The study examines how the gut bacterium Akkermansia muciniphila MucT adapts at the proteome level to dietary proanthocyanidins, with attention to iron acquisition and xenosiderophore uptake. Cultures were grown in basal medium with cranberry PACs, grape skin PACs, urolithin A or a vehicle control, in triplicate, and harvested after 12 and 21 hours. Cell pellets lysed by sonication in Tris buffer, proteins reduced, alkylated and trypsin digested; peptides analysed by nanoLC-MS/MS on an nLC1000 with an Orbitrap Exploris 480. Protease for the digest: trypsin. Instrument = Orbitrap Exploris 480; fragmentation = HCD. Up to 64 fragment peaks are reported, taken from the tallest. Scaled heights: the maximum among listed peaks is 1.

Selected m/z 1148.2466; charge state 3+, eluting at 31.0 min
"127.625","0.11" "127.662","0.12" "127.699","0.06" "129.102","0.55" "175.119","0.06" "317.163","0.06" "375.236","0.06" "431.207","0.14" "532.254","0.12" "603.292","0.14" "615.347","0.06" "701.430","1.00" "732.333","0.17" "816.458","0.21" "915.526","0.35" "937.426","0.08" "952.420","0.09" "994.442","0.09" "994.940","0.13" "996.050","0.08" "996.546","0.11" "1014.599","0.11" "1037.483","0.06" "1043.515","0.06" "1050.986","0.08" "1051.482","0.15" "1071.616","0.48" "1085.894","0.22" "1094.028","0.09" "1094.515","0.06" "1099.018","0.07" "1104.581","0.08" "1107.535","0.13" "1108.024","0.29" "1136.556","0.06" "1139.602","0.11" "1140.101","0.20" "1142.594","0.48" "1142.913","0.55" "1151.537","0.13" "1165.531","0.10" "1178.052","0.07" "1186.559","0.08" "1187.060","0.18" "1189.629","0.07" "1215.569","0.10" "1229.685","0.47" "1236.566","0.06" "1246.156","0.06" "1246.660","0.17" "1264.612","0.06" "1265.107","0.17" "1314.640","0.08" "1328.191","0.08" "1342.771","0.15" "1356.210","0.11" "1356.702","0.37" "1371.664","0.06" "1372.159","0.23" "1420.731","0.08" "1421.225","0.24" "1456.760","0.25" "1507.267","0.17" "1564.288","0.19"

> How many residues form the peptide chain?
Length: 32 residues.

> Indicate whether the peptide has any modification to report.
None to report.

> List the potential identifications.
{"GMKNTAEGYNVATDKYEDLLSAGVVDPTKVTR": "99%"}

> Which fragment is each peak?
701.430 (y6), 1071.616 (y10), 1229.685 (y12), 915.526 (y8), 1421.225 (y26++ M+1), 816.458 (y7), 1140.101 (y21++ M+1), 1187.060 (b22++ M+1), 1265.107 (b24++ M+1), 732.333 (b7), 1246.660 (y23++ M+1), 1051.482 (b19++ M+1), 1342.771 (y13), 603.292 (b6), 431.207 (b4), 994.940 (b18++ M+1), 532.254 (b5), 996.546 (y18++ M+1), 1356.210 (y25++), 1139.602 (y21++), 1014.599 (y9), 1165.531 (b11), 994.442 (b18++), 952.420 (b9), 1050.986 (b19++), 1420.731 (y26++), 996.050 (y18++), 1186.559 (b22++), 1178.052 (b22-NH3++), 1099.018 (b20-NH3++), 1264.612 (b24++), 1371.664 (b26++), 1246.156 (y23++), 175.119 (y1), 1236.566 (b12), 317.163 (b3), 375.236 (y3), 615.347 (y12++)

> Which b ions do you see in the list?
b3, b4, b5, b6, b7, b9, b11, b12, b18, b19, b22, b24 and b26.

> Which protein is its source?
Chaperonin GroEL (groEL, B2UKV8), residues 469 to 500.

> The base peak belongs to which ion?
m/z 701.430 is labelled y6, which refers to the last 6 residues (PTKVTR), charge 1+.

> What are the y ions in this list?
y1, y3, y6, y7, y8, y9, y10, y12, y13, y18, y21, y23, y25 and y26.